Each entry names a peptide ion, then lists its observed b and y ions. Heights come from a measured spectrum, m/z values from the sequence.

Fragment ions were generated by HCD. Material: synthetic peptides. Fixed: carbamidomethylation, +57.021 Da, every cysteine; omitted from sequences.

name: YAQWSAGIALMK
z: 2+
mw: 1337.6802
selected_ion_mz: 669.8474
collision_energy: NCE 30
peak_list:
  147.113: 22  # y1
  235.108: 44  # b2
  278.153: 22  # y2
  363.166: 48  # b3
  391.237: 16  # y3
  462.274: 29  # y4
  575.359: 6  # y5
  632.380: 36  # y6
  703.417: 37  # y7
  790.449: 100  # y8
  976.528: 96  # y9
  1104.587: 15  # y10
  1175.624: 11  # y11

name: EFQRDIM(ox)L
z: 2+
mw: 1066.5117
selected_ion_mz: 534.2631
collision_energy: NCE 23
peak_list:
  132.102: 26  # y1
  277.118: 13  # b2
  279.137: 100  # y2
  392.221: 8  # y3
  395.198: 13  # b6²⁺
  396.208: 3  # y6²⁺
  405.177: 3  # b3
  468.716: 75  # b7²⁺
  469.742: 6  # y7²⁺
  507.248: 3  # y4
  561.278: 4  # b4
  663.349: 22  # y5
  676.305: 14  # b5
  789.389: 71  # b6
  791.408: 42  # y6
  936.424: 25  # b7
  938.476: 1  # y7

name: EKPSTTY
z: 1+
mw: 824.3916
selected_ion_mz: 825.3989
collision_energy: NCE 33
peak_list:
  258.145: 4  # b2
  283.129: 7  # y2
  384.177: 7  # y3
  442.230: 5  # b4
  471.209: 5  # y4
  543.277: 7  # b5
  568.261: 100  # y5
  644.325: 6  # b6
  696.356: 6  # y6

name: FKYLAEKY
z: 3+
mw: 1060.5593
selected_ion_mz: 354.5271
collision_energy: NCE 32
peak_list:
  182.081: 52  # y1
  255.632: 2  # y4²⁺
  276.171: 59  # b2
  310.176: 100  # y2
  439.234: 94  # b3
  510.256: 38  # y4
  552.318: 7  # b4
  623.340: 11  # y5
  786.403: 5  # y6

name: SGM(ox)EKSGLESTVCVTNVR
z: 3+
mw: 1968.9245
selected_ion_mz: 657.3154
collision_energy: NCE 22
peak_list:
  175.119: 2  # y1
  274.187: 4  # y2
  374.692: 17  # y6²⁺
  388.230: 8  # y3
  421.139: 2  # b4
  424.226: 11  # y7²⁺
  468.211: 11  # b9²⁺
  474.750: 4  # y8²⁺
  489.278: 26  # y4
  511.727: 5  # b10²⁺
  518.266: 7  # y9²⁺
  549.234: 2  # b5
  562.250: 11  # b11²⁺
  588.346: 23  # y5
  611.785: 8  # b12²⁺
  691.800: 8  # b13²⁺
  693.287: 2  # b7
  741.334: 5  # b14²⁺
  748.377: 100  # y6
  791.858: 3  # b15²⁺
  806.371: 6  # b8
  847.445: 23  # y7
  898.414: 4  # b17²⁺
  935.414: 11  # b9
  948.493: 6  # y8
  1022.446: 4  # b10
  1035.525: 4  # y9
  1123.494: 8  # b11
  1222.562: 8  # b12

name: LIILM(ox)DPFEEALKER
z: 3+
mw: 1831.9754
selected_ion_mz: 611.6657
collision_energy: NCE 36
peak_list:
  175.119: 16  # y1
  227.175: 100  # b2
  273.174: 1  # y4²⁺
  304.162: 13  # y2
  308.692: 2  # y5²⁺
  340.259: 12  # b3
  373.214: 1  # y6²⁺
  432.257: 19  # y3
  437.735: 3  # y7²⁺
  453.344: 1  # b4
  511.269: 8  # y8²⁺
  545.341: 16  # y4
  559.796: 86  # y9²⁺
  616.378: 27  # y5
  690.827: 13  # y11²⁺
  745.420: 29  # y6
  747.369: 9  # y12²⁺
  803.911: 2  # y13²⁺
  874.463: 28  # y7
  1021.531: 16  # y8
  1118.584: 74  # y9
  1217.612: 1  # b10
  1233.611: 22  # y10
  1380.646: 3  # y11

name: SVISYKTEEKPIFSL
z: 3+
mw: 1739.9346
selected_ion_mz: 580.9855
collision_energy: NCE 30
peak_list:
  132.102: 33  # y1
  187.108: 100  # b2
  219.134: 44  # y2
  300.192: 11  # b3
  366.202: 16  # y3
  387.224: 3  # b4
  532.287: 8  # y9²⁺
  576.339: 23  # y5
  596.335: 24  # y10²⁺
  677.866: 19  # y11²⁺
  721.382: 55  # y12²⁺
  777.924: 98  # y13²⁺
  779.430: 12  # b7
  805.427: 3  # b14²⁺
  827.459: 3  # y14²⁺
  833.477: 9  # y7
  962.519: 9  # y8
  1063.567: 30  # y9
  1191.662: 8  # y10
  1354.725: 2  # y11

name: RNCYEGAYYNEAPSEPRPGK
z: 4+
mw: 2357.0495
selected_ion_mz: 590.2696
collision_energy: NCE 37
peak_list:
  147.113: 4  # y1
  204.134: 2  # y2
  216.095: 12  # b3²⁺
  271.151: 4  # b2
  277.674: 4  # y5²⁺
  297.626: 2  # b4²⁺
  301.187: 7  # y3
  362.148: 5  # b5²⁺
  390.658: 3  # b6²⁺
  426.177: 2  # b7²⁺
  431.182: 31  # b3
  434.238: 42  # y8²⁺
  469.756: 10  # y9²⁺
  534.278: 2  # y10²⁺
  554.341: 70  # y5
  591.299: 4  # y11²⁺
  594.245: 18  # b4
  672.831: 2  # y12²⁺
  683.383: 8  # y6
  723.288: 13  # b5
  754.362: 2  # y13²⁺
  770.416: 26  # y7
  780.309: 43  # b6
  851.346: 53  # b7
  867.468: 100  # y8
  938.505: 23  # y9
  1014.410: 24  # b8
  1067.548: 6  # y10
  1177.473: 2  # b9
  1181.591: 5  # y11
  1344.654: 1  # y12

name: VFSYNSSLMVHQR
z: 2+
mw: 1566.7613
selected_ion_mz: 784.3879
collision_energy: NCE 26
peak_list:
  175.119: 12  # y1
  247.144: 33  # b2
  303.178: 21  # y2
  334.176: 17  # b3
  440.236: 54  # y3
  536.272: 9  # y9²⁺
  539.305: 25  # y4
  611.282: 5  # b5
  617.803: 30  # y10²⁺
  661.320: 100  # y11²⁺
  670.345: 27  # y5
  734.854: 29  # y12²⁺
  783.429: 24  # y6
  870.461: 36  # y7
  898.430: 3  # b8
  957.493: 45  # y8
  1029.471: 6  # b9
  1071.536: 51  # y9
  1128.539: 4  # b10
  1234.600: 20  # y10
  1265.598: 7  # b11
  1321.632: 48  # y11
  1393.657: 4  # b12

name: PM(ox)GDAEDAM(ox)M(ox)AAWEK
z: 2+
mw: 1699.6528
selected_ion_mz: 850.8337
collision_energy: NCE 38
peak_list:
  147.113: 57  # y1
  245.095: 100  # b2
  276.155: 59  # y2
  302.117: 33  # b3
  417.144: 77  # b4
  462.235: 92  # y3
  488.181: 33  # b5
  533.272: 60  # y4
  604.309: 31  # y5
  617.224: 40  # b6
  732.250: 49  # b7
  751.344: 12  # y6
  803.288: 32  # b8
  950.323: 27  # b9

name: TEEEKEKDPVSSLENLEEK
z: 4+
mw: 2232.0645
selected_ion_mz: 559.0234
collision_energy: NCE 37
peak_list:
  147.113: 54  # y1
  203.103: 98  # y3²⁺
  231.098: 100  # b2
  276.155: 59  # y2
  360.140: 20  # b3
  405.198: 33  # y3
  489.183: 7  # b4
  495.225: 13  # b8²⁺
  518.282: 46  # y4
  543.751: 7  # b9²⁺
  593.285: 10  # b10²⁺
  617.278: 6  # b5
  632.325: 78  # y5
  636.801: 9  # b11²⁺
  680.317: 12  # b12²⁺
  746.320: 14  # b6
  761.368: 83  # y6
  874.452: 18  # y7
  961.484: 10  # y8
  989.442: 19  # b8
  1048.516: 10  # y9
  1185.563: 6  # b10

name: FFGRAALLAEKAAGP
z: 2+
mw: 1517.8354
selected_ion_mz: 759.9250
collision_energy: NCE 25
peak_list:
  116.071: 6  # y1
  173.092: 11  # y2
  244.129: 3  # y3
  295.144: 2  # b2
  315.166: 7  # y4
  443.261: 8  # y5
  474.277: 2  # b9²⁺
  508.267: 3  # b4
  538.798: 3  # b10²⁺
  572.304: 5  # y6
  584.346: 3  # y12²⁺
  602.846: 10  # b11²⁺
  612.857: 2  # y13²⁺
  638.364: 82  # b12²⁺
  643.341: 6  # y7
  650.341: 7  # b6
  673.883: 100  # b13²⁺
  702.393: 64  # b14²⁺
  756.425: 4  # y8
  763.425: 15  # b7
  876.509: 29  # b8
  947.546: 24  # b9
  1076.589: 33  # b10
  1204.684: 11  # b11
  1275.721: 2  # b12
  1346.758: 2  # b13

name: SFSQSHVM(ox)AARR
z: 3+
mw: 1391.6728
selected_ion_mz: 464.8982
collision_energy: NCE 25
peak_list:
  175.119: 1  # y1
  235.108: 13  # b2
  322.140: 1  # b3
  360.203: 1  # y6²⁺
  428.732: 3  # y7²⁺
  472.248: 11  # y8²⁺
  536.277: 12  # y9²⁺
  579.793: 100  # y10²⁺
  653.328: 4  # y11²⁺

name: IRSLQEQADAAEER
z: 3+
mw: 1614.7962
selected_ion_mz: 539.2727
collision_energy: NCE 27
peak_list:
  175.119: 6  # y1
  270.192: 7  # b2
  288.143: 2  # y5²⁺
  299.687: 14  # b5²⁺
  304.162: 16  # y2
  345.656: 3  # y6²⁺
  357.224: 2  # b3
  364.208: 29  # b6²⁺
  381.175: 2  # y7²⁺
  428.238: 26  # b7²⁺
  433.204: 26  # y3
  445.204: 2  # y8²⁺
  463.756: 15  # b8²⁺
  470.309: 28  # b4
  504.241: 58  # y4
  521.270: 9  # b9²⁺
  556.788: 2  # b10²⁺
  575.278: 58  # y5
  598.367: 64  # b5
  690.305: 100  # y6
  727.410: 42  # b6
  751.863: 2  # y13²⁺
  761.342: 82  # y7
  855.468: 20  # b7
  889.401: 14  # y8
  926.505: 6  # b8
  1018.444: 7  # y9
  1041.532: 5  # b9